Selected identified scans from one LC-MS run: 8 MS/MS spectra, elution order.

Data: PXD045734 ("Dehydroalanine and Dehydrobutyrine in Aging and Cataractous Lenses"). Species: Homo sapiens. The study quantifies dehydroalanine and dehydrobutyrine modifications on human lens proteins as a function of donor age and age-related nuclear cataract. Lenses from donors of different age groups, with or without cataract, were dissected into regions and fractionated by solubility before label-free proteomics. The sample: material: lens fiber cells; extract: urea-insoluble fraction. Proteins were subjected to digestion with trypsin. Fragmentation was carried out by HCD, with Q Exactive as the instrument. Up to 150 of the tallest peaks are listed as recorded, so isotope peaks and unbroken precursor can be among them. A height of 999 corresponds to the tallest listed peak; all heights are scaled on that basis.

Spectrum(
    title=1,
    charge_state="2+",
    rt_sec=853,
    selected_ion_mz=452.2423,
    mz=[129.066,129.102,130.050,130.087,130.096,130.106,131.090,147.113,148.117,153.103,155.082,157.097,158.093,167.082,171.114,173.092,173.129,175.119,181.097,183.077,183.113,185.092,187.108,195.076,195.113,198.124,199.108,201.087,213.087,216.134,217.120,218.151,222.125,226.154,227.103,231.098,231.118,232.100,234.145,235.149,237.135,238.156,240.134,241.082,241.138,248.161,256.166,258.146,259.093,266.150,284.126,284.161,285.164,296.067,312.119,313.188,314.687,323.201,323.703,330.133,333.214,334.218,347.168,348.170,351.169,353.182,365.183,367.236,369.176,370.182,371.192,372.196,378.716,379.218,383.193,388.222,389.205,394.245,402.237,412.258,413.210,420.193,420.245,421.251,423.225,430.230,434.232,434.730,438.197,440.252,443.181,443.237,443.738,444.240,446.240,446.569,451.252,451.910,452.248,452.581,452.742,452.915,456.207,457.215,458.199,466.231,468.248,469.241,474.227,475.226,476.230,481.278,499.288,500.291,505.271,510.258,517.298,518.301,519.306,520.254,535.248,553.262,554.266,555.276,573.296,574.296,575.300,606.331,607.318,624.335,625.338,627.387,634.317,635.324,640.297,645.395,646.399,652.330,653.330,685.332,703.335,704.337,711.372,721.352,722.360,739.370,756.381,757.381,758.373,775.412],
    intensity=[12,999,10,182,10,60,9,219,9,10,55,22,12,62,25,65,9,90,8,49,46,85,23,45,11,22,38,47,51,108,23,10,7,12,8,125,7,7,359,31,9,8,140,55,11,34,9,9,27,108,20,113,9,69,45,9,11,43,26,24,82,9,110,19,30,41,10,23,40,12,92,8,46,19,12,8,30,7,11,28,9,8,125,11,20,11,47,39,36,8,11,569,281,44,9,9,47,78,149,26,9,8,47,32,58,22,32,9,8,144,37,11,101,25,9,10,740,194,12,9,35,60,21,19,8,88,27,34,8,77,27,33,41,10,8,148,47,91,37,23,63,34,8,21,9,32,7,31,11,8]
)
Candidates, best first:
1) EEKPSVSK, probability 0.99
Marked peaks: 147.113 y(1); 234.145 y(2); 333.214 y(3); 420.245 y(4); 517.298 y(5); 645.395 y(6); 323.201 y(6) 2+; 259.093 b(2); 129.102 y(1)-H2O; 130.087 y(1)-NH3; 216.134 y(2)-H2O; 217.120 y(2)-NH3; 402.237 y(4)-H2O; 499.288 y(5)-H2O; 627.387 y(6)-H2O; 314.687 y(6)-NH3 2+; 378.716 y(7)-H2O 2+; 241.082 b(2)-H2O; 369.176 b(3)-H2O; 466.231 b(4)-H2O; 553.262 b(5)-H2O; 652.330 b(6)-H2O; 739.370 b(7)-H2O; 231.098 a(2); 443.237 parent-H2O 2+; 157.097 internal-PS-CO; 167.082 internal-PS-H2O; 185.092 internal-PS; 187.108 internal-SV; 226.154 internal-KP; 240.134 internal-EK-H2O; 258.146 internal-EK; 266.150 internal-PSV-H2O; 284.161 internal-PSV; 313.188 internal-KPS; 371.192 internal-PSVS; 412.258 internal-KPSV; 131.090 y(1)-NH3 M+1; 148.117 y(1) M+1; 232.100 a(2) M+1; 235.149 y(2) M+1; 241.138 internal-EK-H2O M+1; 285.164 internal-PSV M+1; 323.703 y(6) 2+ M+1; 334.218 y(3) M+1; 370.182 b(3)-H2O M+1; 372.196 internal-PSVS M+1; 379.218 y(7)-H2O 2+ M+1; 421.251 y(4) M+1; 443.738 parent-H2O 2+ M+1; 444.240 parent-H2O 2+ M+2; 500.291 y(5)-H2O M+1; 518.301 y(5) M+1; 519.306 y(5) M+2; 554.266 b(5)-H2O M+1; 646.399 y(6) M+1; 653.330 b(6)-H2O M+1

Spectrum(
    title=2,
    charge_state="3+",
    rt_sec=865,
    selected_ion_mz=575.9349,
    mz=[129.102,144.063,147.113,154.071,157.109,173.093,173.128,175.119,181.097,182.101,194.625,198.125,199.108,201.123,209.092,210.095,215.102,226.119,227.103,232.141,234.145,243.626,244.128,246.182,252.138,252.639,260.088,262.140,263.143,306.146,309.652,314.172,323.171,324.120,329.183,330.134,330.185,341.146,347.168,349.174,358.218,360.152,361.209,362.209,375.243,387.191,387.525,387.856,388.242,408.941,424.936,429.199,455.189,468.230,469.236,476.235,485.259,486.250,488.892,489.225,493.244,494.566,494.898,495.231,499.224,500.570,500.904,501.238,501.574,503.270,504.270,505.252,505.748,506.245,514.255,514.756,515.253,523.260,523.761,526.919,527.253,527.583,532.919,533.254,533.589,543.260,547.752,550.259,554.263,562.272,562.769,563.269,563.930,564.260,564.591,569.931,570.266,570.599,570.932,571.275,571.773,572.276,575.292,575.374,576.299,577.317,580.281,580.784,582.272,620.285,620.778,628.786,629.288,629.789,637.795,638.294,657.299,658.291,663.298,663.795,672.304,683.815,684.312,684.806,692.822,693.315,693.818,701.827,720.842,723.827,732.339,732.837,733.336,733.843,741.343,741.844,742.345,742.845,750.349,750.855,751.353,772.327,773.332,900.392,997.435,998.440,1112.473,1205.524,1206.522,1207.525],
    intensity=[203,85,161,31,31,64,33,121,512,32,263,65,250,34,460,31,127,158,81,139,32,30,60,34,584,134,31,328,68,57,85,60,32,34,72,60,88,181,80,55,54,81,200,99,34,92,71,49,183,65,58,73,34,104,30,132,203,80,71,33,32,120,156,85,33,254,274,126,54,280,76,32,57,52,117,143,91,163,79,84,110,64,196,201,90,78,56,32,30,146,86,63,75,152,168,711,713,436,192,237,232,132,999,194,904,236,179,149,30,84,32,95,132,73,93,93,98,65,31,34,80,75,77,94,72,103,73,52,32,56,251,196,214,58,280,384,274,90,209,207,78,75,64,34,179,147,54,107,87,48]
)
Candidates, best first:
1) EPPQDNPSSRDDRGR, probability 0.99
Marked peaks: 175.119 y(1); 232.141 y(2); 388.242 y(3); 194.625 y(3) 2+; 503.270 y(4); 252.138 y(4) 2+; 309.652 y(5) 2+; 523.260 y(9) 2+; 580.281 y(10) 2+; 637.795 y(11) 2+; 701.827 y(12) 2+; 750.349 y(13) 2+; 500.570 y(13) 3+; 532.919 y(14) 3+; 227.103 b(2); 157.109 y(1)-H2O; 485.259 y(4)-H2O; 243.626 y(4)-NH3 2+; 514.255 y(9)-H2O 2+; 628.786 y(11)-H2O 2+; 629.288 y(11)-NH3 2+; 692.822 y(12)-H2O 2+; 693.315 y(12)-NH3 2+; 741.343 y(13)-H2O 2+; 741.844 y(13)-NH3 2+; 209.092 b(2)-H2O; 306.146 b(3)-H2O; 1205.524 b(11)-H2O; 199.108 a(2); 569.931 parent-H2O 3+; 198.125 internal-PQ-CO; 226.119 internal-PQ; 323.171 internal-PPQ; 341.146 internal-PQD; 455.189 internal-PQDN; 543.260 internal-RDDR; 210.095 b(2)-H2O M+1; 252.639 y(4) 2+ M+1; 500.904 y(13) 3+ M+1; 501.238 y(13) 3+ M+2; 501.574 y(13) 3+ M+3; 504.270 y(4) M+1; 514.756 y(9)-H2O 2+ M+1; 523.761 y(9) 2+ M+1; 533.254 y(14) 3+ M+1; 533.589 y(14) 3+ M+2; 570.266 parent-H2O 3+ M+1; 570.599 parent-H2O 3+ M+2; 570.932 parent-H2O 3+ M+3; 580.784 y(10) 2+ M+1; 629.789 y(11)-NH3 2+ M+1; 638.294 y(11) 2+ M+1; 693.818 y(12)-NH3 2+ M+1; 742.345 y(13)-NH3 2+ M+1; 742.845 y(13)-NH3 2+ M+2; 750.855 y(13) 2+ M+1; 751.353 y(13) 2+ M+2; 1206.522 b(11)-H2O M+1; 1207.525 b(11)-H2O M+2

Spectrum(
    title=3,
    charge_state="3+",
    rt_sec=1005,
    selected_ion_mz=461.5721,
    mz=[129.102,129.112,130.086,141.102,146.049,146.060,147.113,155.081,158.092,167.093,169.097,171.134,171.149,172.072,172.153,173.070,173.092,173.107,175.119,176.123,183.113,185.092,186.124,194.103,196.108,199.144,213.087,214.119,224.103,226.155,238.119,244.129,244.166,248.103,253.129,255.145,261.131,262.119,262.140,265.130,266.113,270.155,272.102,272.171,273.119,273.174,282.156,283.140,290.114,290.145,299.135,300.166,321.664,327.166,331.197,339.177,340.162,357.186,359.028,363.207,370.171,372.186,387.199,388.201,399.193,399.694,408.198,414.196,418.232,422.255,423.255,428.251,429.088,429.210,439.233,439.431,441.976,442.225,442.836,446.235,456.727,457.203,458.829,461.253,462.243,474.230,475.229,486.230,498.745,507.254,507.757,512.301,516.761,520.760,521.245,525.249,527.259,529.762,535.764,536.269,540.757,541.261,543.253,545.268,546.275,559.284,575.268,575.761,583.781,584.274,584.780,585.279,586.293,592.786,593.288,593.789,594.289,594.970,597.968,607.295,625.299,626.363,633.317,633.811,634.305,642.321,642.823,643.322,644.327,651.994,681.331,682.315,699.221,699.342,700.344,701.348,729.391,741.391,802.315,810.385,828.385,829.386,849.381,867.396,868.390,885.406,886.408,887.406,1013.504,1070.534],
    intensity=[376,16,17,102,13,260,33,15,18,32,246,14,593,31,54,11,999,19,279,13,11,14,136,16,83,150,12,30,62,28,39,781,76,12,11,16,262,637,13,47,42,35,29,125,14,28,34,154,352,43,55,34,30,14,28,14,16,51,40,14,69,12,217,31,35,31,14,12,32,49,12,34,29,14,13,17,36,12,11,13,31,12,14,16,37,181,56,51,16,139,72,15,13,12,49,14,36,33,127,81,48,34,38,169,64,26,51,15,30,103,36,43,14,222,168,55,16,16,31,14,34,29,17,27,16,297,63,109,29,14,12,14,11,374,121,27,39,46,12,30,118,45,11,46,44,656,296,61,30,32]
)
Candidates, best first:
1) VVNGKGEGPASPDR, probability 0.99
Marked peaks: 175.119 y(1); 290.145 y(2); 387.199 y(3); 194.103 y(3) 2+; 474.230 y(4); 545.268 y(5); 642.321 y(6); 321.664 y(6) 2+; 699.342 y(7); 828.385 y(8); 885.406 y(9); 1013.504 y(10); 507.254 y(10) 2+; 535.764 y(11) 2+; 592.786 y(12) 2+; 199.144 b(2); 741.391 b(8); 158.092 y(1)-NH3; 273.119 y(2)-NH3; 370.171 y(3)-NH3; 457.203 y(4)-NH3; 527.259 y(5)-H2O; 625.299 y(6)-NH3; 681.331 y(7)-H2O; 682.315 y(7)-NH3; 867.396 y(9)-H2O; 498.745 y(10)-NH3 2+; 583.781 y(12)-H2O 2+; 584.274 y(12)-NH3 2+; 633.317 y(13)-H2O 2+; 633.811 y(13)-NH3 2+; 446.235 b(10)-H2O 2+; 171.149 a(2); 141.102 internal-PA-CO; 155.081 internal-GP; 169.097 internal-PA; 172.072 internal-NG; 185.092 internal-SP; 186.124 internal-GK; 213.087 internal-PD; 214.119 internal-VN; 300.166 internal-NGK; 357.186 internal-NGKG; 372.186 internal-GKGE; 129.112 imm R; 172.153 a(2) M+1; 176.123 y(1) M+1; 388.201 y(3) M+1; 507.757 y(10) 2+ M+1; 536.269 y(11) 2+ M+1; 546.275 y(5) M+1; 584.780 y(12)-NH3 2+ M+1; 585.279 y(12)-NH3 2+ M+2; 593.288 y(12) 2+ M+1; 593.789 y(12) 2+ M+2; 594.289 y(12) 2+ M+3; 643.322 y(6) M+1; 644.327 y(6) M+2; 700.344 y(7) M+1; 701.348 y(7) M+2; 829.386 y(8) M+1; 886.408 y(9) M+1; 887.406 y(9) M+2

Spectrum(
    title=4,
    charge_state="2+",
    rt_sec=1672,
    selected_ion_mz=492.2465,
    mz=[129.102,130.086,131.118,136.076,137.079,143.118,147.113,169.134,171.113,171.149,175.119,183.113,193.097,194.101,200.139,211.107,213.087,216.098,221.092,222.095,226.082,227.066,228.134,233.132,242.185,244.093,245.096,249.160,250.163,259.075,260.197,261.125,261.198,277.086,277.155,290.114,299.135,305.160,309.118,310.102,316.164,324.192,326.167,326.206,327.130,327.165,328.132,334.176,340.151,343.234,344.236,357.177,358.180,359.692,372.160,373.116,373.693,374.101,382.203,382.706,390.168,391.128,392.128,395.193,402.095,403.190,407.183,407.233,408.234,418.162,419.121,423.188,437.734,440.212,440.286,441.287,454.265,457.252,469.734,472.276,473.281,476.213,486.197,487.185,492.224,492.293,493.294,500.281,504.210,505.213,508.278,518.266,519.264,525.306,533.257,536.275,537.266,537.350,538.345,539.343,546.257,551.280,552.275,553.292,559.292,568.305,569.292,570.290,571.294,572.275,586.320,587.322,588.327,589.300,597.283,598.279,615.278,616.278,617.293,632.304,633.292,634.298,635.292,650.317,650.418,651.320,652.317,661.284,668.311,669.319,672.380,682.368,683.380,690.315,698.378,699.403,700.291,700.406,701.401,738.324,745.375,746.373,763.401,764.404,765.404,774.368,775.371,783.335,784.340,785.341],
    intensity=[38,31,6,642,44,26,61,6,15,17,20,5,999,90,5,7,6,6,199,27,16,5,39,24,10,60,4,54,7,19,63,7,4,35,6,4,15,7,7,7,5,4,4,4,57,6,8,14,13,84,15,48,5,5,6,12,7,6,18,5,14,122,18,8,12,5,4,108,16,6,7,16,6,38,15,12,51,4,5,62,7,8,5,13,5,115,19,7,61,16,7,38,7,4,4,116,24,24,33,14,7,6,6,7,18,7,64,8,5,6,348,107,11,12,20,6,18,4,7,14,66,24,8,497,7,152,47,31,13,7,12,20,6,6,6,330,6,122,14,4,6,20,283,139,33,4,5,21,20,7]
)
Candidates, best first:
1) GYINEM[Oxidation]LK, probability 0.99
Marked peaks: 147.113 y(1); 260.197 y(2); 407.233 y(3); 536.275 y(4); 650.317 y(5); 763.401 y(6); 382.203 y(6) 2+; 221.092 b(2); 334.176 b(3); 129.102 y(1)-H2O; 130.086 y(1)-NH3; 242.185 y(2)-H2O; 343.234 y(3)-CH4SO; 472.276 y(4)-CH4SO; 518.266 y(4)-H2O; 586.320 y(5)-CH4SO; 632.304 y(5)-H2O; 633.292 y(5)-NH3; 699.403 y(6)-CH4SO; 746.373 y(6)-NH3; 373.693 y(6)-NH3 2+; 316.164 b(3)-H2O; 193.097 a(2); 200.139 internal-IN-CO; 216.098 internal-NE-CO; 226.082 internal-NE-H2O; 228.134 internal-IN; 233.132 internal-M[Oxidation]L-CO; 244.093 internal-NE; 249.160 internal-YI-CO; 259.075 internal-EM[Oxidation]-H2O; 261.125 internal-M[Oxidation]L; 277.086 internal-EM[Oxidation]; 277.155 internal-YI; 357.177 internal-INE; 372.160 internal-EM[Oxidation]L-H2O; 373.116 internal-NEM[Oxidation]-H2O; 390.168 internal-EM[Oxidation]L; 391.128 internal-NEM[Oxidation]; 504.210 internal-INEM[Oxidation]; 136.076 imm Y; 137.079 imm Y M+1; 194.101 a(2) M+1; 222.095 b(2) M+1; 245.096 internal-NE M+1; 250.163 internal-YI-CO M+1; 261.198 y(2) M+1; 344.236 y(3)-CH4SO M+1; 358.180 internal-INE M+1; 382.706 y(6) 2+ M+1; 392.128 internal-NEM[Oxidation] M+1; 408.234 y(3) M+1; 473.281 y(4)-CH4SO M+1; 505.213 internal-INEM[Oxidation] M+1; 587.322 y(5)-CH4SO M+1; 588.327 y(5)-CH4SO M+2; 634.298 y(5)-NH3 M+1; 651.320 y(5) M+1; 652.317 y(5) M+2; 700.406 y(6)-CH4SO M+1; 764.404 y(6) M+1; 765.404 y(6) M+2

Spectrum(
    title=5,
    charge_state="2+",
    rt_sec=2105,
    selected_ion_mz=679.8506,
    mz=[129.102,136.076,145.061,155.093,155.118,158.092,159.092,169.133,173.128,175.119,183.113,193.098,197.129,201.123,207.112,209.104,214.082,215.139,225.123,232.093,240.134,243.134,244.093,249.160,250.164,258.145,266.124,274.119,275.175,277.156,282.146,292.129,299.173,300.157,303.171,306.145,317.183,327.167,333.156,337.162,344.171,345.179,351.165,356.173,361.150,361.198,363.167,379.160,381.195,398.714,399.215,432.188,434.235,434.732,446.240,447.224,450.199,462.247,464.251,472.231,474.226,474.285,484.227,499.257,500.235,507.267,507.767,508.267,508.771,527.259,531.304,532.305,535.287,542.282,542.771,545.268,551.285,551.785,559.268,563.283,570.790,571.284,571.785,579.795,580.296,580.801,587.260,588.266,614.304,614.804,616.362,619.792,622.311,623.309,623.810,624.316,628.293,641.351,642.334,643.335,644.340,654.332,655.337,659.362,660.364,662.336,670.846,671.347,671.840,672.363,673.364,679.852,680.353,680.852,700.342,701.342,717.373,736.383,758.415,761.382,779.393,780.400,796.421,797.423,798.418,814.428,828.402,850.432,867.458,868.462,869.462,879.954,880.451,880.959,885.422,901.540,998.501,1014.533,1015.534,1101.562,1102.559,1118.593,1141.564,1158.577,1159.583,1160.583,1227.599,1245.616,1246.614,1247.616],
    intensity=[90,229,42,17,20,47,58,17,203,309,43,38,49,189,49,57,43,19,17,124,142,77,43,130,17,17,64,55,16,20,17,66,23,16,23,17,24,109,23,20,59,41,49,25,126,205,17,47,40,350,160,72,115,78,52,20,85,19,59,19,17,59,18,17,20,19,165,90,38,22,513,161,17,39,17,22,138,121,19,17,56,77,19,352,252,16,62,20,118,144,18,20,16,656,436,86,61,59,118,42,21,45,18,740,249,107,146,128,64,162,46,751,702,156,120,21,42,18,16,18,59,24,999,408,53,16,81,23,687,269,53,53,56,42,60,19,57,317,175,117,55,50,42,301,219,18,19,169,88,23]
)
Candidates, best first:
1) LSGSFAHQGLWR, probability 0.99
Marked peaks: 175.119 y(1); 361.198 y(2); 474.285 y(3); 531.304 y(4); 659.362 y(5); 796.421 y(6); 398.714 y(6) 2+; 867.458 y(7); 434.235 y(7) 2+; 1014.533 y(8); 507.767 y(8) 2+; 1101.562 y(9); 551.285 y(9) 2+; 1158.577 y(10); 579.795 y(10) 2+; 1245.616 y(11); 623.309 y(11) 2+; 201.123 b(2); 258.145 b(3); 563.283 b(6); 700.342 b(7); 828.402 b(8); 885.422 b(9); 998.501 b(10); 158.092 y(1)-NH3; 344.171 y(2)-NH3; 642.334 y(5)-NH3; 779.393 y(6)-NH3; 850.432 y(7)-NH3; 499.257 y(8)-NH3 2+; 542.282 y(9)-H2O 2+; 542.771 y(9)-NH3 2+; 1141.564 y(10)-NH3; 570.790 y(10)-H2O 2+; 571.284 y(10)-NH3 2+; 1227.599 y(11)-H2O; 614.304 y(11)-H2O 2+; 183.113 b(2)-H2O; 240.134 b(3)-H2O; 327.167 b(4)-H2O; 545.268 b(6)-H2O; 173.128 a(2); 535.287 a(6); 670.846 parent-H2O 2+; 679.852 parent 2+; 145.061 internal-SG; 209.104 internal-AH; 214.082 internal-SGS-H2O; 232.093 internal-SGS; 266.124 internal-HQ; 274.119 internal-GSF-H2O; 292.129 internal-GSF; 299.173 internal-QGL; 306.145 internal-SFA; 337.162 internal-AHQ; 356.173 internal-FAH; 363.167 internal-GSFA; 379.160 internal-SGSF; 484.227 internal-FAHQ; 159.092 imm W; 399.215 y(6) 2+ M+1; 434.732 y(7) 2+ M+1; 508.267 y(8) 2+ M+1; 508.771 y(8) 2+ M+2; 532.305 y(4) M+1; 551.785 y(9) 2+ M+1; 571.785 y(10)-NH3 2+ M+1; 580.296 y(10) 2+ M+1; 580.801 y(10) 2+ M+2; 614.804 y(11)-H2O 2+ M+1; 623.810 y(11) 2+ M+1; 624.316 y(11) 2+ M+2; 643.335 y(5)-NH3 M+1; 644.340 y(5)-NH3 M+2; 660.364 y(5) M+1; 671.347 parent-H2O 2+ M+1; 680.353 parent 2+ M+1; 680.852 parent 2+ M+2; 701.342 b(7) M+1; 780.400 y(6)-NH3 M+1; 797.423 y(6) M+1; 868.462 y(7) M+1; 869.462 y(7) M+2; 1015.534 y(8) M+1; 1102.559 y(9) M+1; 1159.583 y(10) M+1; 1160.583 y(10) M+2; 1246.614 y(11) M+1; 1247.616 y(11) M+2

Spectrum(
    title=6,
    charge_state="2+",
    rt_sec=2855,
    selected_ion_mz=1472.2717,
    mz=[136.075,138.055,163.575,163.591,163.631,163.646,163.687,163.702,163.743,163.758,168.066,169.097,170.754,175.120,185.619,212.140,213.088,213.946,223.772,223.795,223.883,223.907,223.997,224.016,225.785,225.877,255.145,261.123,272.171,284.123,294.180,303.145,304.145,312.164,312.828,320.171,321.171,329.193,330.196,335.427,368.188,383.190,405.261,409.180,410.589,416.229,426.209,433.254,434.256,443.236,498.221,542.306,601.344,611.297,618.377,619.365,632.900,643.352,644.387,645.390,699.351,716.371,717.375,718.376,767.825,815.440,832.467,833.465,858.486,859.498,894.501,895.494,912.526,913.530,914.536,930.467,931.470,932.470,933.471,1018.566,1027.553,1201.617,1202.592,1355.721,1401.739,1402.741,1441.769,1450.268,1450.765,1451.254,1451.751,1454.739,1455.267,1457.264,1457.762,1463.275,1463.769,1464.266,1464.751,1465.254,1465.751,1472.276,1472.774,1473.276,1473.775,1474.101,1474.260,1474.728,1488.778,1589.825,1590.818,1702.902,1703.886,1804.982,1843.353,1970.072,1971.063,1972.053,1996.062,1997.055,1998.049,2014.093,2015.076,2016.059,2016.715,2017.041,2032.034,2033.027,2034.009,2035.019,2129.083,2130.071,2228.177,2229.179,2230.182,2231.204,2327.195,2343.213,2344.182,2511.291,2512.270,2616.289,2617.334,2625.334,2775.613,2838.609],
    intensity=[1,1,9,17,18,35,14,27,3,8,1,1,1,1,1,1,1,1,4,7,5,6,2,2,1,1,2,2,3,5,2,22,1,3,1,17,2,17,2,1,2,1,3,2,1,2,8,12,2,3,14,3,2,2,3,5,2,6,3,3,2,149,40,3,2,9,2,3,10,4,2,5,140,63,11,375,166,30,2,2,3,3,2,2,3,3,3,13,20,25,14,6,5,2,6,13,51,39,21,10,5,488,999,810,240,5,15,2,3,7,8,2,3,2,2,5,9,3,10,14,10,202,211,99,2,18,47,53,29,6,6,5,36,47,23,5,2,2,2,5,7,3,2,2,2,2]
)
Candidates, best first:
1) YRIPADVDPLTITSSLSSDGVLTVNGPR, probability 0.90
Marked peaks: 175.120 y(1); 272.171 y(2); 329.193 y(3); 443.236 y(4); 542.306 y(5); 643.352 y(6); 912.526 y(9); 1027.553 y(10); 1201.617 y(12); 1401.739 y(14); 1589.825 y(16); 1702.902 y(17); 2014.093 y(20); 2228.177 y(22); 2343.213 y(23); 2511.291 y(25); 320.171 b(2); 433.254 b(3); 601.344 b(5); 716.371 b(6); 815.440 b(7); 930.467 b(8); 2032.034 b(19); 255.145 y(2)-NH3; 312.164 y(3)-NH3; 426.209 y(4)-NH3; 895.494 y(9)-NH3; 1996.062 y(20)-H2O; 1997.055 y(20)-NH3; 303.145 b(2)-NH3; 416.229 b(3)-NH3; 699.351 b(6)-NH3; 405.261 a(3); 1463.275 parent-H2O 2+; 1463.769 parent-NH3 2+; 1472.276 parent 2+; 169.097 internal-PA; 213.088 internal-DP; 284.123 internal-PAD; 383.190 internal-PADV; 498.221 internal-PADVD; 136.075 imm Y; 321.171 b(2) M+1; 330.196 y(3) M+1; 434.256 b(3) M+1; 717.375 b(6) M+1; 718.376 b(6) M+2; 913.530 y(9) M+1; 914.536 y(9) M+2; 931.470 b(8) M+1; 932.470 b(8) M+2; 933.471 b(8) M+3; 1402.741 y(14) M+1; 1464.266 parent-NH3 2+ M+1; 1472.774 parent 2+ M+1; 1473.276 parent 2+ M+2; 1473.775 parent 2+ M+3; 1590.818 y(16) M+1; 1998.049 y(20)-NH3 M+1; 2033.027 b(19) M+1; 2229.179 y(22) M+1; 2230.182 y(22) M+2

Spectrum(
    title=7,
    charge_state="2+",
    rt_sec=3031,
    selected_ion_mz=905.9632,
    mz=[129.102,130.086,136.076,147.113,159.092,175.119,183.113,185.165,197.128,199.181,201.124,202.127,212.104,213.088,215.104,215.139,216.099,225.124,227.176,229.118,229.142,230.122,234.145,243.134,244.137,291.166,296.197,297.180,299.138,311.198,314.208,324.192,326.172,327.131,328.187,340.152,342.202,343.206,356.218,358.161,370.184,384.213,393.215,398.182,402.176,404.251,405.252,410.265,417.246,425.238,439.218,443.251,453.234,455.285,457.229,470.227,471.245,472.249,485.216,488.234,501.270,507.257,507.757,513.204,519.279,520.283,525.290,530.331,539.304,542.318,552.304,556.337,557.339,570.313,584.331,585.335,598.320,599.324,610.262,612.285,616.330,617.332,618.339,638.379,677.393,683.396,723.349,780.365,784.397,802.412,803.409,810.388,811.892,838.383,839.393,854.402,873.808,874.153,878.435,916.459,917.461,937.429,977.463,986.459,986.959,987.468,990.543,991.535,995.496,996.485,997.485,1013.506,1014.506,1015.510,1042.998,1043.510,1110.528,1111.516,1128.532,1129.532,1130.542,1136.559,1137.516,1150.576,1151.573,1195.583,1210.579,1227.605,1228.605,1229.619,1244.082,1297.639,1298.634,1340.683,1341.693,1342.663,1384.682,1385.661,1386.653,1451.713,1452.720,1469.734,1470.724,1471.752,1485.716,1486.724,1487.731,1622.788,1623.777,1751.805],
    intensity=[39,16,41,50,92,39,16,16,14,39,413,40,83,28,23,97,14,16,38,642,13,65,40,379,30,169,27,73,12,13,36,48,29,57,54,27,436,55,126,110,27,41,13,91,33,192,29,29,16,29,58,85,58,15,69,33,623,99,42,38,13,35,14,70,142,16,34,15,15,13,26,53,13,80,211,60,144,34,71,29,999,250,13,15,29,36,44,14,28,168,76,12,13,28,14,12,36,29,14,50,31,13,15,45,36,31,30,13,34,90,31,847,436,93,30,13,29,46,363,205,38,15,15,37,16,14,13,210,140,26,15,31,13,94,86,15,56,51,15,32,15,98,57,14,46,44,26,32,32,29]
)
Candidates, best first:
1) DLIELVDPNWPDLGSK, probability 0.99
Marked peaks: 147.113 y(1); 234.145 y(2); 291.166 y(3); 404.251 y(4); 519.279 y(5); 616.330 y(6); 802.412 y(7); 916.459 y(8); 1013.506 y(9); 507.257 y(9) 2+; 1128.532 y(10); 1227.605 y(11); 1340.683 y(12); 1469.734 y(13); 229.118 b(2); 342.202 b(3); 471.245 b(4); 584.331 b(5); 683.396 b(6); 129.102 y(1)-H2O; 130.086 y(1)-NH3; 501.270 y(5)-H2O; 598.320 y(6)-H2O; 784.397 y(7)-H2O; 995.496 y(9)-H2O; 996.485 y(9)-NH3; 1110.528 y(10)-H2O; 1111.516 y(10)-NH3; 1210.579 y(11)-NH3; 1451.713 y(13)-H2O; 324.192 b(3)-H2O; 453.234 b(4)-H2O; 201.124 a(2); 314.208 a(3); 443.251 a(4); 556.337 a(5); 199.181 internal-LI-CO; 212.104 internal-PN; 213.088 internal-DP; 215.104 internal-VD; 215.139 internal-IE-CO; 225.124 internal-IE-H2O; 227.176 internal-LI; 243.134 internal-IE; 326.172 internal-PDL; 327.131 internal-DPN; 328.187 internal-LVD; 356.218 internal-LIE; 398.182 internal-PNW; 425.238 internal-LVDP; 455.285 internal-IELV; 457.229 internal-ELVD; 470.227 internal-PDLGS; 610.262 internal-PNWPD; 723.349 internal-PNWPDL; 159.092 imm W; 202.127 a(2) M+1; 230.122 b(2) M+1; 244.137 internal-IE M+1; 343.206 b(3) M+1; 405.252 y(4) M+1; 472.249 b(4) M+1; 507.757 y(9) 2+ M+1; 520.283 y(5) M+1; 557.339 a(5) M+1; 585.335 b(5) M+1; 599.324 y(6)-H2O M+1; 617.332 y(6) M+1; 618.339 y(6) M+2; 803.409 y(7) M+1; 917.461 y(8) M+1; 997.485 y(9)-NH3 M+1; 1014.506 y(9) M+1; 1015.510 y(9) M+2; 1129.532 y(10) M+1; 1130.542 y(10) M+2; 1228.605 y(11) M+1; 1229.619 y(11) M+2; 1341.693 y(12) M+1; 1452.720 y(13)-H2O M+1

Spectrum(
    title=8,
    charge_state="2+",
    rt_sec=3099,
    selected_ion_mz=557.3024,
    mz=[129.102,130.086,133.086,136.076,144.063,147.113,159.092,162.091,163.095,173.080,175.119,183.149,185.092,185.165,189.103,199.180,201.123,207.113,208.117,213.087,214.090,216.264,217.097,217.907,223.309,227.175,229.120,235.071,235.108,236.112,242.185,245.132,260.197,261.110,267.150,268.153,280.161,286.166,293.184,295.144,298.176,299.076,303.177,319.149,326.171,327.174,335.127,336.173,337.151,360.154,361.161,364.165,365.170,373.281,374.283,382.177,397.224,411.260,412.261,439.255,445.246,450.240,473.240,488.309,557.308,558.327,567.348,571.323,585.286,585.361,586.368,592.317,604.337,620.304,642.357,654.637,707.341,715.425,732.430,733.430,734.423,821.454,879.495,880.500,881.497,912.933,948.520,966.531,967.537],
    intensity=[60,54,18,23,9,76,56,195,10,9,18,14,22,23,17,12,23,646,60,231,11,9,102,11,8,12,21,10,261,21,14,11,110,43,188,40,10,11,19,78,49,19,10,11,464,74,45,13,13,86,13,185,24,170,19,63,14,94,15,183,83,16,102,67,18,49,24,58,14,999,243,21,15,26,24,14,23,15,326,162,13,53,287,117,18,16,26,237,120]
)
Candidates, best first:
1) FSFFPDLLK, probability 0.99
Marked peaks: 147.113 y(1); 260.197 y(2); 373.281 y(3); 488.309 y(4); 585.361 y(5); 293.184 y(5) 2+; 732.430 y(6); 879.495 y(7); 966.531 y(8); 235.108 b(2); 382.177 b(3); 129.102 y(1)-H2O; 130.086 y(1)-NH3; 242.185 y(2)-H2O; 567.348 y(5)-H2O; 948.520 y(8)-H2O; 217.097 b(2)-H2O; 364.165 b(3)-H2O; 207.113 a(2); 185.092 internal-PD-CO; 199.180 internal-LL-CO; 201.123 internal-DL-CO; 213.087 internal-PD; 227.175 internal-LL; 229.120 internal-DL; 267.150 internal-FF-CO; 295.144 internal-FF; 326.171 internal-PDL; 360.154 internal-FPD; 439.255 internal-PDLL; 473.240 internal-FPDL; 208.117 a(2) M+1; 214.090 internal-PD M+1; 236.112 b(2) M+1; 268.153 internal-FF-CO M+1; 327.174 internal-PDL M+1; 365.170 b(3)-H2O M+1; 374.283 y(3) M+1; 586.368 y(5) M+1; 733.430 y(6) M+1; 880.500 y(7) M+1; 881.497 y(7) M+2; 967.537 y(8) M+1